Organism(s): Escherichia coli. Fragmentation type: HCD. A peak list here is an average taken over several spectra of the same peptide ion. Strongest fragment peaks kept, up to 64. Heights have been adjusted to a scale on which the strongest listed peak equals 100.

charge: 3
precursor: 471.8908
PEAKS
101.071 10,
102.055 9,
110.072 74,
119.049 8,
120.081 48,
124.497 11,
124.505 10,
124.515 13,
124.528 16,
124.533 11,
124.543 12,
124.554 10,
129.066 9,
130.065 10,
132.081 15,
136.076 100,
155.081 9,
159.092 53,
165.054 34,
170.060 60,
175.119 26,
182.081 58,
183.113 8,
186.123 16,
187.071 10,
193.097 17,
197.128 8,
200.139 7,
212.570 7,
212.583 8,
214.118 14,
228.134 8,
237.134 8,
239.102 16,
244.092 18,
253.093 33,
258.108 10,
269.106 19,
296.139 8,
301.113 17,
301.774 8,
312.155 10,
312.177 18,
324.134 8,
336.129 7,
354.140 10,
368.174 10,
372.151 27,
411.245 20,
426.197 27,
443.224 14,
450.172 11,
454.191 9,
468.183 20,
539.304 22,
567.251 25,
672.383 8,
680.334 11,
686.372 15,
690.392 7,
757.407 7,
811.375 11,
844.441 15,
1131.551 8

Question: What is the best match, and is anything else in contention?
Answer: DHTNVLMHVQGY
Confidence: 99%

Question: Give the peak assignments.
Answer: 101.071: immonium Q, 110.072: immonium H, 136.076: immonium Y, 182.081: y1, 239.102: y2, 253.093: b2, 336.129: b3-H2O, 354.140: b3, 368.174: internal MHV, 450.172: b4-H2O, 468.183: b4, 567.251: b5, 680.334: b6, 811.375: b7

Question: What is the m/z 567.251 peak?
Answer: Identity of m/z 567.251: b5 - the first 5 residues (DHTNV), charge 1+.

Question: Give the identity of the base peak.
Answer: The signal at m/z 136.076 is annotated immonium Y: the immonium ion of tyrosine.

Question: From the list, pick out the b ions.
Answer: b2, b3, b4, b5, b6 and b7.

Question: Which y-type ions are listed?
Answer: y1 and y2.